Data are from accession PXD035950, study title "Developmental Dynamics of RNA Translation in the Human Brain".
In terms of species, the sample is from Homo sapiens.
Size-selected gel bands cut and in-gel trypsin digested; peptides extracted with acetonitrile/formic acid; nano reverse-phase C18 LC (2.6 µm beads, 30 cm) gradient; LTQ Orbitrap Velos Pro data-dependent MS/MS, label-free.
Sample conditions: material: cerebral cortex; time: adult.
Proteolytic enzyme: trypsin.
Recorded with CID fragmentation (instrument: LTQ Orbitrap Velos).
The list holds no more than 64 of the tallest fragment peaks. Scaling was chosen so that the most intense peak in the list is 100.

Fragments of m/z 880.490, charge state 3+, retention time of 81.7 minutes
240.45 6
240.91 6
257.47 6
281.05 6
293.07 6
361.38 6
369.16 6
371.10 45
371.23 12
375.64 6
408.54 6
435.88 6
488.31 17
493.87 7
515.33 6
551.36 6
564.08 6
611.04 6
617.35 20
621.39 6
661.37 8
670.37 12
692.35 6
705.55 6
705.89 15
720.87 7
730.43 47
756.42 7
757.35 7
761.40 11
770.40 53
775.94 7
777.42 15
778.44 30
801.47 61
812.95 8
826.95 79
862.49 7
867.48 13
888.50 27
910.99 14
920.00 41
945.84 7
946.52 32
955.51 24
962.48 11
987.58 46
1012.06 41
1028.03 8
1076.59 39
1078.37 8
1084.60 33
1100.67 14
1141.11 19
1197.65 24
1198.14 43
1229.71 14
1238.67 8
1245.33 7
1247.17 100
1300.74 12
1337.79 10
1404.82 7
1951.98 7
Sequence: LLVRPTSSETPSAAELVSAIEELVK
Chance of being right: 0.99
Modifications: none; Formula: C116H199N29O40; Calculated monoisotopic mass: 2638.4429 Da; Bonds covered: 13 of 24; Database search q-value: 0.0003; Taxon: Homo sapiens
Fragment ions:
y4	488.31
y5	617.35
b13-H2O^2	661.37
b13^2	670.37
b14^2	705.89
y6	730.43
b15-H2O^2	761.40
b15^2	770.40
y15^2	778.44
y7	801.47
b16^2	826.95
b17-H2O^2	867.48
y8	888.50
b18-H2O^2	910.99
b18^2	920.00
b19-H2O^2	946.52
b19^2	955.51
y9	987.58
b20^2	1012.06
b21^2	1076.59
b10	1084.60
y10	1100.67
b22^2	1141.11
b23^2	1197.65
y23-H2O^2	1198.14
y11	1229.71
b24-NH3^2	1238.67
b24^2	1247.17
y12	1300.74